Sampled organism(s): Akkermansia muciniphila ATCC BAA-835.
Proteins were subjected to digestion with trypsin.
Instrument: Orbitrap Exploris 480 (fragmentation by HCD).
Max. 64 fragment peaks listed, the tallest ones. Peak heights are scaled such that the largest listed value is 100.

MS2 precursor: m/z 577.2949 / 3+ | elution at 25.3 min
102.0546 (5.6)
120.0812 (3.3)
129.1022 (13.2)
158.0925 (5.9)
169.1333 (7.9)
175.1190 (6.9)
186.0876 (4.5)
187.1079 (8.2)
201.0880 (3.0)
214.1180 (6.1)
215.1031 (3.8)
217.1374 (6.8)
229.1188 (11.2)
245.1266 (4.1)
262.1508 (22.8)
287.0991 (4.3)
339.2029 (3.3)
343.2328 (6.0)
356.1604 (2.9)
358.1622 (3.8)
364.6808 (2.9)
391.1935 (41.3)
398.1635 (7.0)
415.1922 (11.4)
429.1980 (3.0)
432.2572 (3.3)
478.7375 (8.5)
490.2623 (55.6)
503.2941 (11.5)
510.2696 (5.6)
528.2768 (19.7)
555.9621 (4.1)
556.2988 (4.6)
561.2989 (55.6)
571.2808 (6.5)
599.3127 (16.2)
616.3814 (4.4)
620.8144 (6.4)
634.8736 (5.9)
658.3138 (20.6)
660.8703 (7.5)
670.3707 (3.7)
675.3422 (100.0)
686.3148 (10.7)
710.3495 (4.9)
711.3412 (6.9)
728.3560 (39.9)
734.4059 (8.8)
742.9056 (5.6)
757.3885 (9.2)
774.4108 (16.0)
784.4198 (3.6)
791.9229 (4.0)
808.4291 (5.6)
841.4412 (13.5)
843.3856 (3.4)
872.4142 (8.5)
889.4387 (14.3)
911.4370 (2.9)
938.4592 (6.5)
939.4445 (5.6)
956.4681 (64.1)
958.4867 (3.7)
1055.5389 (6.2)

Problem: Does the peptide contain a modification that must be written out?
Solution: None.

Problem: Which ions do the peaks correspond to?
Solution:
175.1190 → y1 +R
262.1508 → y2 +S
391.1935 → y3 +E
490.2623 → y4 +V
561.2989 → y5 +A
675.3422 → y6 +N
774.4108 → y7 +V
889.4387 → y8 +D
287.0991 → b3 +DGN
415.1922 → b4 +K
528.2768 → b5 +I
599.3127 → b6 +A
728.3560 → b7 +E
364.6808 → b7^2
841.4412 → b8 +L
956.4681 → b9 +D
478.7375 → b9^2
1055.5389 → b10 +V
620.8144 → b12^2 +NA
158.0925 → y1-17
245.1266 → y2-17
658.3138 → y6-17
757.3885 → y7-17
872.4142 → y8-17
398.1635 → b4-17
510.2696 → b5-18
710.3495 → b7-18
938.4592 → b9-18
939.4445 → b9-17
186.0876 → internal-NA
187.1079 → internal-DV-28
201.0880 → internal-AE
214.1180 → internal-VN
215.1031 → internal-DV
229.1188 → internal-LD
358.1622 → internal-ELD
429.1980 → internal-AELD
102.0546 → imm. E

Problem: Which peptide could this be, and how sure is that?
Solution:
1. DGNKIAELDVNAVESR	confident

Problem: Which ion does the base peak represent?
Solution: m/z: 675.3422 | Ion: y6 | Description: the last 6 residues (NAVESR), charge 1+

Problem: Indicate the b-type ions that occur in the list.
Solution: b3, b4, b5, b6, b7, b8, b9, b10 and b12.